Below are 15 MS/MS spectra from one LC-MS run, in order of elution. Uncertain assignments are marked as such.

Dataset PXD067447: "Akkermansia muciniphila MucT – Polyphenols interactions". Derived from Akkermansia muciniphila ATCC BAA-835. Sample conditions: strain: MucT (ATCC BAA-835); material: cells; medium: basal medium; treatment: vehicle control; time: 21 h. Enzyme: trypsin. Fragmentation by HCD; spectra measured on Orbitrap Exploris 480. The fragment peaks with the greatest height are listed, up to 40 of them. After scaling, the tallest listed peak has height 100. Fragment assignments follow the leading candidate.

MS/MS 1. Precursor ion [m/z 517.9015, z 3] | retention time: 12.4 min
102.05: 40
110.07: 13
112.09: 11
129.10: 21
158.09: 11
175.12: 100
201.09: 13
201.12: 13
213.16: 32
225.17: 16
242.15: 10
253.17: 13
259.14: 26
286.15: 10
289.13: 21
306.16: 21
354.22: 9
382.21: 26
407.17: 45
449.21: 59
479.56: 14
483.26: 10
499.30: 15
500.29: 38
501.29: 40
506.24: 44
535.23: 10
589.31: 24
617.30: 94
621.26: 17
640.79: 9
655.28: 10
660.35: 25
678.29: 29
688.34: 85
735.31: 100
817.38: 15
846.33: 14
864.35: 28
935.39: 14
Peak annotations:
ion	m/z
y1	175.12
y7	735.31
b5	617.30
b6	688.34
b3	449.21
y3	407.17
y4	506.24
imm(E)	102.05
y6	678.29
y8	864.35
a6	660.35
a5	589.31
y5	621.26
b7	817.38
y9	935.39
y8-18	846.33
int(AE)	201.09
y1-17	158.09
imm(R-17)	112.09
y2-18	286.15
Interpretation: RYEPAAEGGDVCER - 0.99
Organism: Akkermansia muciniphila

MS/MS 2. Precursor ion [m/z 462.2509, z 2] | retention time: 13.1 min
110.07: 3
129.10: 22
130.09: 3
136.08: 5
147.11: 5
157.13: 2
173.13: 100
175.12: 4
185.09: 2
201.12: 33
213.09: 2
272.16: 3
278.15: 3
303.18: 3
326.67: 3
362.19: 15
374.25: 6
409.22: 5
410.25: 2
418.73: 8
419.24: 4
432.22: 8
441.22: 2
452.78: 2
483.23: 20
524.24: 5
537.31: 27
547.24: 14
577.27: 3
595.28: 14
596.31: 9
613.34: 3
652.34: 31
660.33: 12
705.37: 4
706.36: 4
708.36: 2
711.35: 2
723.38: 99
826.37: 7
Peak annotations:
ion	m/z
a2	173.13
y6	723.38
b2	201.12
y5	652.34
y4	537.31
y1-18	129.10
y6^2	362.19
y7^2	418.73
y3	374.25
imm(Y)	136.08
y1	147.11
y6-17	706.36
y6-18	705.37
y1-17	130.09
b3	272.16
y5^2	326.67
Interpretation: SLADYARK - 0.99
Organism: Akkermansia muciniphila

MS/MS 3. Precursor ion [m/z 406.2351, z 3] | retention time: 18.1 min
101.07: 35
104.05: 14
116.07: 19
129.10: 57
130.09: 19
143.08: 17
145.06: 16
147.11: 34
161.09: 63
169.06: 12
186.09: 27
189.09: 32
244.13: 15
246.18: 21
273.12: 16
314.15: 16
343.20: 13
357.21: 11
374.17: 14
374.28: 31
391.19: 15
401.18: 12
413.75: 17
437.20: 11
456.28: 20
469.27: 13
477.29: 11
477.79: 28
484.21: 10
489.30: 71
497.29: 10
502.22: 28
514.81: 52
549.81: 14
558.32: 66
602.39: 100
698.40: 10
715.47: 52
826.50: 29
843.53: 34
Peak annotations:
ion	m/z
y5	602.39
y4	489.30
y10^2	558.32
a2	161.09
y1-18	129.10
y6	715.47
y9^2	514.81
imm(Q)	101.07
y1	147.11
y7	843.53
b2	189.09
y3	374.28
y7-17	826.50
b5	502.22
y8-17^2	477.79
int(GQ)	186.09
y2	246.18
int(LDKV)	456.28
y1-17	130.09
y7-17^2	413.75
int(GQQ)	314.15
int(SG)	145.06
int(SGQ)	273.12
int(DK)	244.13
y10-17^2	549.81
b4	374.17
int(DKV)	343.20
int(SGQQ)	401.18
y8-18^2	477.29
int(LDK)	357.21
b5-18	484.21
Interpretation: TSGQQLLDKVK - 0.99
Organism: Akkermansia muciniphila

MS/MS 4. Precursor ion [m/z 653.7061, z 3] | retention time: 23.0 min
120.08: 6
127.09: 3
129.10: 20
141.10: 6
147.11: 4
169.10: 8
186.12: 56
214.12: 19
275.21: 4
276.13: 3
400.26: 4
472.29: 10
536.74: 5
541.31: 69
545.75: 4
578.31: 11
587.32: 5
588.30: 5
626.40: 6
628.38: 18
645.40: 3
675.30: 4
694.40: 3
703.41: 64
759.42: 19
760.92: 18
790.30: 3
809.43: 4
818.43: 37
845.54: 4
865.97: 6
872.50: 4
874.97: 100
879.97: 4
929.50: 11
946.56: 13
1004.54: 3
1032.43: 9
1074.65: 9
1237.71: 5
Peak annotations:
ion	m/z
y2-18	186.12
y1-18	129.10
y9-18	929.50
y8-18	872.50
y4	400.26
y1	147.11
y10	1004.54
Interpretation: AAGVKTADLKGGVLYDPVGK - 0.60; else something unlisted - 0.40

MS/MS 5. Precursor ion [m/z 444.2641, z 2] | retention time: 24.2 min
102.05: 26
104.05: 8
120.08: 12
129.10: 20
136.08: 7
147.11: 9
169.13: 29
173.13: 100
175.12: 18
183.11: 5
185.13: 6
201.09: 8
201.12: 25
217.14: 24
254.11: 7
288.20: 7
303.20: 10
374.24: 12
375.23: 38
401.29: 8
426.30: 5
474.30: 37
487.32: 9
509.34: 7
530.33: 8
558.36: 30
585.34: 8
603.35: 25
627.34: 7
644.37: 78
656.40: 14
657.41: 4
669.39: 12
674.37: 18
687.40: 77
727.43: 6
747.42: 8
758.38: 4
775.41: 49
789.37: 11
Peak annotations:
ion	m/z
a2	173.13
y7	687.40
y6	558.36
imm(E)	102.05
b2	201.12
y1-18	129.10
y4	374.24
y7-18	669.39
y3	303.20
y5	487.32
y1	147.11
b2-18	183.11
Interpretation: SLEALAGVK - 0.99
Organism: Akkermansia muciniphila
Probably co-isolated: KIALTEAEVSLR (3+), giving y1 175.12, y2 288.20, y3 375.23, b4 426.30, y4 474.30, y5 603.35, b6 656.40, b7 727.43

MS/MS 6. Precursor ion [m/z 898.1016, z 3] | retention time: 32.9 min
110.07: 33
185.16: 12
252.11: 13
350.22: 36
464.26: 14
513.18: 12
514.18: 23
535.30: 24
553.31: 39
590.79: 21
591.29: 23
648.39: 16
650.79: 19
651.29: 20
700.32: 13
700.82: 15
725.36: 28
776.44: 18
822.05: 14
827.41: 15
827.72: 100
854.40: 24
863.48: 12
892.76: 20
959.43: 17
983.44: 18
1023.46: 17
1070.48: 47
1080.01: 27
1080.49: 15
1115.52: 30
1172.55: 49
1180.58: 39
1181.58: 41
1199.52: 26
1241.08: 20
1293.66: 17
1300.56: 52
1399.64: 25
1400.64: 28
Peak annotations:
ion	m/z
y11	1300.56
y9	1070.48
b11 M+1	1181.58
y4	553.31
b11	1180.58
b3	350.22
imm(H)	110.07
y6	725.36
y12 M+1	1400.64
y10	1199.52
y12	1399.64
b5	535.30
y7	854.40
b11^2 M+1	591.29
b11^2	590.79
y11^2 M+1	651.29
y11^2	650.79
b7	776.44
y8	983.44
b12	1293.66
b6	648.39
y12^2 M+1	700.82
b4	464.26
int(HN)	252.11
y12^2	700.32
b8	863.48
a2	185.16
Interpretation: LVHNALQSMEGIVTESEEGDSRYK - 0.99
Organism: Akkermansia muciniphila

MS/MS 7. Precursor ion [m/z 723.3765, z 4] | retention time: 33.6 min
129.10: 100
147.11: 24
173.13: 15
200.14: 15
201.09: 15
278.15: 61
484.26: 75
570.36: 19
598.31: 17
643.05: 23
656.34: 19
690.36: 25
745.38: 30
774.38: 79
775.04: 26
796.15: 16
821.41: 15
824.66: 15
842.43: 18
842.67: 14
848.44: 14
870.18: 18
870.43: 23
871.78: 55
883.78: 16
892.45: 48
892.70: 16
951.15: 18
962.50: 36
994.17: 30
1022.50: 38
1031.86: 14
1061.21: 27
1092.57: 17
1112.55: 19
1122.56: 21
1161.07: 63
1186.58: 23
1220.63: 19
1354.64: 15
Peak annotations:
ion	m/z
y1-18	129.10
y20^3	774.38
y8^2	484.26
y20^2	1161.07
y2	278.15
b24^3	871.78
b18^2	962.50
y1	147.11
y19^2	1112.55
b6	570.36
y10^2	598.31
y24^3	883.78
b16^2	848.44
Interpretation: KIGASLPPSMEDRVVDIDLRGTFDMK - 0.90
Organism: Akkermansia muciniphila
Probably co-isolated: LLGATVFPIESGSR (2+), giving y7 745.38, y8 892.45, y10 1092.57, y12 1220.63

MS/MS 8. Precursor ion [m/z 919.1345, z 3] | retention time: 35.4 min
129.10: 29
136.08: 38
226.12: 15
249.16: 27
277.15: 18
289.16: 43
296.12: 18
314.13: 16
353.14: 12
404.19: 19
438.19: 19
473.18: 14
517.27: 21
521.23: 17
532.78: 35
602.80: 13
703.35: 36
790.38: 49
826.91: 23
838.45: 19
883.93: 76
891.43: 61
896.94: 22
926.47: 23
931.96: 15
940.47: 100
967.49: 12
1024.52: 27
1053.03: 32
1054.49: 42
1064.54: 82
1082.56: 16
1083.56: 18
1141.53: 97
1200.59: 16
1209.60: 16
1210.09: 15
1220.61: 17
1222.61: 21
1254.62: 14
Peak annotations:
ion	m/z
y9	1064.54
imm(Y)	136.08
y9^2	532.78
y1-18	129.10
a2	249.16
y11	1222.61
y7	838.45
b2	277.15
int(PES-18)	296.12
b11	1220.61
int(PES)	314.13
y11-18^2	602.80
y8	967.49
Interpretation: IYESIVKGDNTLEAGTPESFNVLMK - 0.90
Organism: Akkermansia muciniphila

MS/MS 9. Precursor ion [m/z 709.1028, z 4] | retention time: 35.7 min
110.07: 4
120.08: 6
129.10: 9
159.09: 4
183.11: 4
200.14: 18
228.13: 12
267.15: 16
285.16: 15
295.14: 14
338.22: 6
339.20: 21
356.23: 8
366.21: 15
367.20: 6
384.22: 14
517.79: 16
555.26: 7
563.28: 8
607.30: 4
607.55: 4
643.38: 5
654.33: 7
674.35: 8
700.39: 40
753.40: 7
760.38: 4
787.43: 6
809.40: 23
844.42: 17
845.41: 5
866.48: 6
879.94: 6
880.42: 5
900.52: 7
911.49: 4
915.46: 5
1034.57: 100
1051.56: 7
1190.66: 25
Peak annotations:
ion	m/z
y22^3	809.40
y2-18	200.14
y15^2	844.42
a2	267.15
b2	295.14
y1-18	129.10
y15^3	563.28
y16^2	879.94
imm(F)	120.08
y17^2	915.46
imm(W)	159.09
y22^4	607.30
y13^2	760.38
imm(H)	110.07
y22^4 M+1	607.55
Interpretation: FFLPPSEWAAPAWELRGDEAHHAAK - 0.90
Organism: Akkermansia muciniphila
Probably co-isolated: QVGVPAIVVYMNK (2+), giving b2 228.13, b3 285.16, b4 384.22, y4 555.26, y5 654.33, y6 753.40, y7 866.48, y9 1034.57, y11 1190.66

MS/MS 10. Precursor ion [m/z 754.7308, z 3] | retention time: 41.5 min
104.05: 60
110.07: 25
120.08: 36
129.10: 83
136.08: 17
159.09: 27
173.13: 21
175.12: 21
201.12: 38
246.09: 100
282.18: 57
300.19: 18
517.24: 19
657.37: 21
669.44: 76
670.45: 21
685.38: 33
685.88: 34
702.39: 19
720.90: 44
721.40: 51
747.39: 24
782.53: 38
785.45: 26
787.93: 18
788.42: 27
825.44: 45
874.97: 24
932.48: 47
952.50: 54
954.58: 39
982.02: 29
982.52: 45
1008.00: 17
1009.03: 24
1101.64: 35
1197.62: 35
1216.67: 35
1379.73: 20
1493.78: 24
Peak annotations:
ion	m/z
b2	246.09
imm(M)	104.05
y17^2	952.50
imm(F)	120.08
y10	1197.62
y14^2	788.42
imm(H)	110.07
y4	517.24
Interpretation: MNISQLIAGHPNLKDIHFDV - 0.90
Organism: Akkermansia muciniphila
Probably co-isolated: LSVVDVGVNYDFGDLPGLVKR (3+), giving y1 175.12, b2 201.12, b3 300.19, y6 669.44, y7 782.53, y9 954.58, y10 1101.64, y11 1216.67, y12 1379.73

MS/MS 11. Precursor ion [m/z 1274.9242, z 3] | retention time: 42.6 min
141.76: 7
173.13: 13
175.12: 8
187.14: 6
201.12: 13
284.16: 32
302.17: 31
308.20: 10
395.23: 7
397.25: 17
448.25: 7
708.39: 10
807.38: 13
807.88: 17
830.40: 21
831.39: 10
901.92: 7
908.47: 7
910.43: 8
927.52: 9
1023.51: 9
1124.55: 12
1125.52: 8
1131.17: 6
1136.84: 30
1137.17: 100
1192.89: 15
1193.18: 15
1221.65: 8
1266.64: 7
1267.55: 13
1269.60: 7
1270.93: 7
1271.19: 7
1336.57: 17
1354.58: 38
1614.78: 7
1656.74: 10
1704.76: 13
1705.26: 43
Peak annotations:
ion	m/z
b13	1354.58
b13-18	1336.57
b12	1267.55
b16^2	831.39
b18^2	910.43
a2	187.14
Interpretation: TITSDHPEEDAASPPISAIEAETDPALTAEELTEANS - 0.60; else SITLPPGFFSGLSEDSGAENSDPFSSGDSGSSGMTLKR selected as M+1 - 0.15; else something unlisted - 0.25
Another sequence also explains some of the peaks.

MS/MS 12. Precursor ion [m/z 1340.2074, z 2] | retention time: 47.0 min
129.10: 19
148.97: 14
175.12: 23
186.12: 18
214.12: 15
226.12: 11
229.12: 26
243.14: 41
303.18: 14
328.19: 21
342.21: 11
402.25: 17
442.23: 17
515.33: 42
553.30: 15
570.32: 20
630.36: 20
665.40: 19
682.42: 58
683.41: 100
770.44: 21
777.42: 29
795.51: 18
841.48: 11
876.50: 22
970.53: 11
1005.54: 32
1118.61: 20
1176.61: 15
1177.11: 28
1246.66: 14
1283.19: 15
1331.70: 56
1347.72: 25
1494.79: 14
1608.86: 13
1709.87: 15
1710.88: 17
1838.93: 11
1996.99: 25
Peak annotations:
ion	m/z
b6	683.41
prec-17^2	1331.70
y4	515.33
int(NK)	243.14
y8	1005.54
y6	777.42
y20^2 M+1	1177.11
b2	229.12
y11	1347.72
y17	1996.99
y1	175.12
y7	876.50
b7	770.44
b3	328.19
b5	570.32
y9	1118.61
y5	630.36
b6-18	665.40
int(VN-28)	186.12
y14 M+1	1710.88
y3	402.25
b4	442.23
int(VN)	214.12
y20^2	1176.61
b5-17	553.30
y14	1709.87
y12	1494.79
y2	303.18
y10	1246.66
y13	1608.86
b9	970.53
int(VNK)	342.21
b8	841.48
y15	1838.93
Interpretation: DLVNKISAETNFTQIEVFDIVQR - 0.99
Organism: Akkermansia muciniphila

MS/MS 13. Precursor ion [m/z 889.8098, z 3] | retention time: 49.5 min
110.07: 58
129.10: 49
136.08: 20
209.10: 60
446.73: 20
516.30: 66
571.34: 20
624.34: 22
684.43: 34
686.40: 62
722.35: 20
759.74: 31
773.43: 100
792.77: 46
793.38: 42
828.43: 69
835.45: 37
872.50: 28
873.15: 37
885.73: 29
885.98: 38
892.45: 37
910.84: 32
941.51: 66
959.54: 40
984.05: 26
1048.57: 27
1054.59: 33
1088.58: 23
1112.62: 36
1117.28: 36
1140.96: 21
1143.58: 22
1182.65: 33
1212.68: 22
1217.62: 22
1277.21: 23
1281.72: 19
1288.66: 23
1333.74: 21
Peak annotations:
ion	m/z
y7	773.43
y4	516.30
y6	686.40
y9	959.54
b6	684.43
y8	872.50
y12	1288.66
y10	1088.58
b11-18^2	624.34
y11	1217.62
imm(Y)	136.08
b5	571.34
Interpretation: LKSELLPYAYSIAEESVSGLPMIR selected as M+1 - 0.90
Probably co-isolated: HAEEALAAVLESIKEGVKESGKVQIIGFGTFATK (4+), giving b2 209.10, b7 722.35, b8 793.38, y8 828.43, b9 892.45, y9 941.51, y10 1054.59, y11 1182.65, y12 1281.72

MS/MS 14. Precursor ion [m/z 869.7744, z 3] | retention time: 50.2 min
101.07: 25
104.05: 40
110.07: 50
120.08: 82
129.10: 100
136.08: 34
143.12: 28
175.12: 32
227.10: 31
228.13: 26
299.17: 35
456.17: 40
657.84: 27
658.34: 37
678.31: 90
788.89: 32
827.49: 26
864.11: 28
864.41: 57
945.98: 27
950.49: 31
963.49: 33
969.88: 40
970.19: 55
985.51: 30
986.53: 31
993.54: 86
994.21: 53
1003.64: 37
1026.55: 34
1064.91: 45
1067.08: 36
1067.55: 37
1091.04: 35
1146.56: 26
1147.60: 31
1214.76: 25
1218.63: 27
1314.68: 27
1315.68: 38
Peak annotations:
ion	m/z
y1-18	129.10
y6	678.31
imm(F)	120.08
y8	864.41
imm(H)	110.07
imm(M)	104.05
b3	299.17
y20^2	1091.04
imm(Y)	136.08
y9	963.49
y11	1147.60
y12	1218.63
y21-17^2	1146.56
a1	101.07
Interpretation: QAVQGVDYIFHMAALVSVPESMSK - 0.90
Organism: Akkermansia muciniphila

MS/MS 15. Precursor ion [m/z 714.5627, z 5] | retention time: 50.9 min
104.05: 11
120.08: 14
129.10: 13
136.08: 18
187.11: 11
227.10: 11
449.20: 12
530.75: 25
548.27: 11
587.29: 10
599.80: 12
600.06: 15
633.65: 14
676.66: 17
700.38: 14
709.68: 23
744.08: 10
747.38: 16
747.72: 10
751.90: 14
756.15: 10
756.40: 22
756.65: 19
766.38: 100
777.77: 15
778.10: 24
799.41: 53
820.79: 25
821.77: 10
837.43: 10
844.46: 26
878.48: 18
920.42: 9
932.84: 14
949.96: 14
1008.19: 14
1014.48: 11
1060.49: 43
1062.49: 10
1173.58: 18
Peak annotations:
ion	m/z
y21^3	766.38
y22^3	799.41
b10	1060.49
b10^2	530.75
y19^3	709.68
b11	1173.58
y18^3	676.66
y20^3	747.38
b6	700.38
y17^2	949.96
y17^3	633.65
y18^2	1014.48
imm(M)	104.05
b5	587.29
Interpretation: MADRILGMGDIVGLVEHAAARIDEEQAAKSMDR - 0.90
Organism: Akkermansia muciniphila